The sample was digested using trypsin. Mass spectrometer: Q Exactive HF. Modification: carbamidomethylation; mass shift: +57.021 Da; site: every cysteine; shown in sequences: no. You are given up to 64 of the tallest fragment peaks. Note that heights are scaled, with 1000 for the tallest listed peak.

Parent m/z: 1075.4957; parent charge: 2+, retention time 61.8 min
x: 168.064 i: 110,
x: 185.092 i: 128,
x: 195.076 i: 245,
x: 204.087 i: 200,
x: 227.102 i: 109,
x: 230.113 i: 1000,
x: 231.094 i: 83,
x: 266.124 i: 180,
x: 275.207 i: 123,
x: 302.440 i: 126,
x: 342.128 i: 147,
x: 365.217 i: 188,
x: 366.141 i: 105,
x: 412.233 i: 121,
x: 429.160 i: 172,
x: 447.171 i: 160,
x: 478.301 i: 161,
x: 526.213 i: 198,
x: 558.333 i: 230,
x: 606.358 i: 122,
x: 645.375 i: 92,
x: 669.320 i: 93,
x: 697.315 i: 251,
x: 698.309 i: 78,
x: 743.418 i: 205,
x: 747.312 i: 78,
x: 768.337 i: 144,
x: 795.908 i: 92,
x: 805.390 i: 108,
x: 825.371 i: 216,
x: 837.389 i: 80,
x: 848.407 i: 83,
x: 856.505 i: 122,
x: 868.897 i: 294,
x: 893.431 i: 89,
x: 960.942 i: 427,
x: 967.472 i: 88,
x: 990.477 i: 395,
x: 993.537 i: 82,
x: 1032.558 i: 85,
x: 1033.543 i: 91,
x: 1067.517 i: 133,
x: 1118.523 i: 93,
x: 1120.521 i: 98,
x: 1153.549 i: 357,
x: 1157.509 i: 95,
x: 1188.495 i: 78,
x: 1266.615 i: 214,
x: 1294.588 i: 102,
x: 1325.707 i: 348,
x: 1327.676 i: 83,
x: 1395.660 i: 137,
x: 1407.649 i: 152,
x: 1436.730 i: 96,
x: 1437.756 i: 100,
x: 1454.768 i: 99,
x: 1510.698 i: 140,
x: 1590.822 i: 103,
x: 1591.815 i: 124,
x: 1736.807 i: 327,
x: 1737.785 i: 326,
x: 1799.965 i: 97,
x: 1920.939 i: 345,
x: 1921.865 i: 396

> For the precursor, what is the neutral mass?
2148.977 Da; that is (m/z − 1.00728) times 2.

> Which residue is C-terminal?
Lysine, written K.

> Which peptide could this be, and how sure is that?
TQPSPEDELYGQCSPWKK (prob. 99%)

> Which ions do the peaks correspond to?
230.113: b2, 960.942: y16^2, 990.477: y8, 1153.549: y9, 1736.807: y14, 868.897: y14^2, 558.333: y4, 1266.615: y10, 526.213: internal PSPED, 429.160: internal SPED, 342.128: internal PED, 1510.698: y12, 1395.660: y11, 275.207: y2, 412.233: internal PWK, 805.390: y6, 645.375: y5, 747.312: internal PEDELY

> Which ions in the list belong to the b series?
b2.

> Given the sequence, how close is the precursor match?
Calculation gives m/z 1075.4966, hence an error of -0.8 ppm.

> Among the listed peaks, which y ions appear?
y2, y4, y5, y6, y8, y9, y10, y11, y12, y14 and y16.

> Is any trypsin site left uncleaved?
The peptide has 1, after K17.